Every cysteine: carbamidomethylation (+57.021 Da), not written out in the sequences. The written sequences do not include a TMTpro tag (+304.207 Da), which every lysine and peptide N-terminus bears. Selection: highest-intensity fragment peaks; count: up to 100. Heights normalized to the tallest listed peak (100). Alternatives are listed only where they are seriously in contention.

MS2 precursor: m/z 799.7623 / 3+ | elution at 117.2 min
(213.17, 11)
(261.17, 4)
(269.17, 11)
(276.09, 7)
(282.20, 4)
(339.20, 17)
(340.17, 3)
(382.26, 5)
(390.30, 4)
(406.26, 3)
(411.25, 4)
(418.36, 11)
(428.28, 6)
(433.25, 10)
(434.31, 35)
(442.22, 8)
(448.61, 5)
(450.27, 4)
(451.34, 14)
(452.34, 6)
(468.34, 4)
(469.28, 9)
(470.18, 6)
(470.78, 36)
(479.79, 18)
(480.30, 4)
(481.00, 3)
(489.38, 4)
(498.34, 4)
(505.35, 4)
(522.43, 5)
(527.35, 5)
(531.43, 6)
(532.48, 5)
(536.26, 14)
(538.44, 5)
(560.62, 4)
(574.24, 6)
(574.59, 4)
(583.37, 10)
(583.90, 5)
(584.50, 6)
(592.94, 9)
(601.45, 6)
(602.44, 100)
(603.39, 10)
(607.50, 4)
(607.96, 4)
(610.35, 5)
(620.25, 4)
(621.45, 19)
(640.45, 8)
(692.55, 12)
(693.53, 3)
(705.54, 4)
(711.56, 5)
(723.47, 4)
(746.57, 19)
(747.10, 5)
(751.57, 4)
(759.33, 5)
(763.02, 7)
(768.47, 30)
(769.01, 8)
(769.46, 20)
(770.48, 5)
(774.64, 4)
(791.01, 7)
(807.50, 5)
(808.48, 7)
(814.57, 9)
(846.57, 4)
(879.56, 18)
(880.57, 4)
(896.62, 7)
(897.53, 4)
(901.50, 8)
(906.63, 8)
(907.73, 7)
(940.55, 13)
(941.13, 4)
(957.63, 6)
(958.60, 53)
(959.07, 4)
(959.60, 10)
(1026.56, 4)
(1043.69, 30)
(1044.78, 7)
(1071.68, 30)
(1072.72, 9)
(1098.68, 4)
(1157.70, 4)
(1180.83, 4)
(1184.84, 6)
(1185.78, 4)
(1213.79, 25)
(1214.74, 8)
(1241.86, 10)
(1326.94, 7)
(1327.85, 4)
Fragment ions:
269.17: y2 +LH
382.26: y3 +L
469.28: y4 +S
583.37: y5 +N
768.47: y7 +GQ
896.62: y8 +Q
1213.79: y11 +GLF
607.50: y11++
434.31: b1 +E
531.43: b2 +P
602.44: b3 +A
814.57: b5 +PD
901.50: b6 +S
958.60: b7 +G
479.79: b7++
1071.68: b8 +L
1184.84: b9 +L
592.94: b9++
1241.86: b10 +G
621.45: b10++
879.56: y8-NH3
1026.56: y9-NH3
940.55: b7-H2O
451.34: y4-H2O or b6++
1043.69: y9 or a8
603.39: b3 isotope
880.57: y8-NH3 isotope
897.53: y8 isotope
1072.72: b8 isotope
1185.78: b9 isotope
1214.74: y11 isotope
Best hit: EPAPDSGLLGLFQGQNSLLH, probability 0.99
Modified residues: only the fixed ones
Molecular formula: C101[13C]7H170N26[15N]2O33
Calculated monoisotopic mass: 2396.2661 Da
Matched intensity: 54%
Source protein: Isochorismatase domain-containing protein 2 (ISOC2, Q96AB3)
Position in protein: 186-205
Precursor neutral mass: 2396.265 Da
Stretches of unproven order: P4-D5, L11-F12, G14-Q15, L19-H20

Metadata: The sample originates from Homo sapiens. Proteins were digested with trypsin. Acquired on Orbitrap Eclipse with HCD. Low-resolution MS/MS; allow 0.5 m/z on fragment masses.